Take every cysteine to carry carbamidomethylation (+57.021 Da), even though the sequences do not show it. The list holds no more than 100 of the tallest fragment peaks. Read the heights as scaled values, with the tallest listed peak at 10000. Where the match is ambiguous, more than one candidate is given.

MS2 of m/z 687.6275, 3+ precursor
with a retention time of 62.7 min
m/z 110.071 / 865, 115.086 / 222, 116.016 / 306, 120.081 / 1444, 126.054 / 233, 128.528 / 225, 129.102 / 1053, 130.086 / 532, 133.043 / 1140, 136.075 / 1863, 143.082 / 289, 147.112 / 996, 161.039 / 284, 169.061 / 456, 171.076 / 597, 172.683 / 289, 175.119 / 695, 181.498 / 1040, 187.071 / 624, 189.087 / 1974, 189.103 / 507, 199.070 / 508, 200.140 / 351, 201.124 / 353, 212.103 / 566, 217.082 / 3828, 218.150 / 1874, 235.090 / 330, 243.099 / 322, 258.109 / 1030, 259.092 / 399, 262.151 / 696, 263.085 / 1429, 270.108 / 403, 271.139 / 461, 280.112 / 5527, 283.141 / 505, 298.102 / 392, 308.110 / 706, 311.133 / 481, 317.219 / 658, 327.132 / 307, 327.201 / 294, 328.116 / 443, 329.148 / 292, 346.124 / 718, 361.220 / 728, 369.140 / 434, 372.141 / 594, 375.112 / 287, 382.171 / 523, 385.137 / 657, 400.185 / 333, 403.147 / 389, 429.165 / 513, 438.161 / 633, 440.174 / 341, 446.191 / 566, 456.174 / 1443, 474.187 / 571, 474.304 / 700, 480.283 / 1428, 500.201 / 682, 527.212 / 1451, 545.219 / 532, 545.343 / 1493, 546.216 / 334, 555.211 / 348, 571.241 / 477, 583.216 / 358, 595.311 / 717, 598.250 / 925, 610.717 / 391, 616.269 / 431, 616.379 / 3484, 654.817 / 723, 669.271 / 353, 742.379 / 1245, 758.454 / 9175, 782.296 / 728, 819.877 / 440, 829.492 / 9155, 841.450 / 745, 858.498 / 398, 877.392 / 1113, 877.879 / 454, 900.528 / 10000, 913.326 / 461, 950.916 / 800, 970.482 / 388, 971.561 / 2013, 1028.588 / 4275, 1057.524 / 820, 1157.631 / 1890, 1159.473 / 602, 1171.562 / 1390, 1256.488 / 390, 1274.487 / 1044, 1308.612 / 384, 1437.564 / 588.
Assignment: CFDDNTHNSEVFDYVAK, 0.99
Modified residues: only the fixed ones
Elemental formula: C89H125N23O32S
Precursor mass error: +1.2 ppm
Cleavages seen: 14 of 16
Source protein: Kinesin heavy chain, putative (TGME49_273560, A0A125YU28)
Stretches of unproven order: D4-T6
Peak annotations:
280.112 → a2
218.150 → y2
136.075 → Imm-Y
120.081 → Imm-F
480.283 → y4
1171.562 → y10
742.379 → y6
133.043 → a1
877.392 → y15++
129.102 → y1-H2O
147.112 → y1
110.071 → Imm-H
1057.524 → y9
950.916 → y16++
841.450 → y7
782.296 → b13-H2O++
654.817 → y11++
595.311 → y5
308.110 → b2
317.219 → y3
130.086 → y1-NH3
819.877 → y14++
610.717 → b10++
970.482 → y8
1308.612 → y11
201.124 → y2-NH3
200.140 → y2-H2O
Likely interfering peptide: SEEGAAAAAAALVSR (2+), giving y1 175.119, b2 217.082, y2 262.151, b3 346.124, y3 361.220, b4 403.147, b5 474.187, y4 474.304, b6 545.219, y5 545.343, y6 616.379, y8 758.454, y9 829.492, y10 900.528, y11 971.561, y12 1028.588, y13 1157.631

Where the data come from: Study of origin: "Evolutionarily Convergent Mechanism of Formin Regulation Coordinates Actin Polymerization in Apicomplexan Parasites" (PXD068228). The sample was prepared from Toxoplasma gondii ME49. Digested with trypsin. Instrument = Orbitrap Eclipse.